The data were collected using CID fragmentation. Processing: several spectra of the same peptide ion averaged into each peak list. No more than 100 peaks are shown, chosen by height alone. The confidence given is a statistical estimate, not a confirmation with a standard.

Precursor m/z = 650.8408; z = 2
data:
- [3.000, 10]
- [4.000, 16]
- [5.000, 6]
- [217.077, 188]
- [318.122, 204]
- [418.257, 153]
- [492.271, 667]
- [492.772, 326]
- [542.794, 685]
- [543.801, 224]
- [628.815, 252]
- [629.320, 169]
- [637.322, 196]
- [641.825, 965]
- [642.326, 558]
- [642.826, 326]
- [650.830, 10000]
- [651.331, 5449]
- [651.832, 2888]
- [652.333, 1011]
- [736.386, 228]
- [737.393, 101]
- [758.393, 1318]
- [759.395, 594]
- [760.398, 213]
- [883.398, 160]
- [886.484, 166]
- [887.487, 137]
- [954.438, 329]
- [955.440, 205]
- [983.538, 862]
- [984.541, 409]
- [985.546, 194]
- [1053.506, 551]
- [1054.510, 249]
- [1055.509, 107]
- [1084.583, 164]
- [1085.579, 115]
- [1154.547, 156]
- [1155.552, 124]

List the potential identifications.
SETPKPNEAVTK
Probability correct: 99%

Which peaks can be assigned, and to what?
217.077 b2+; 318.122 b3+; 418.257 y4+; 492.271 y9++; 492.772 y9++ M+1; 542.794 y10++; 637.322 PKPNEA internal; 641.825 prec-H2O++; 642.326 prec-H2O++ M+1; 642.826 prec-H2O++ M+2; 650.830 prec++; 651.331 prec++ M+1; 651.832 prec++ M+2; 652.333 prec++ M+3; 758.393 y7+; 759.395 y7+ M+1; 760.398 y7+ M+2; 883.398 b8+; 886.484 y8+; 887.487 y8+ M+1; 954.438 b9+; 955.440 b9+ M+1; 983.538 y9+; 984.541 y9+ M+1; 985.546 y9+ M+2; 1053.506 b10+; 1054.510 b10+ M+1; 1055.509 b10+ M+2; 1084.583 y10+; 1085.579 y10+ M+1; 1154.547 b11+; 1155.552 b11+ M+1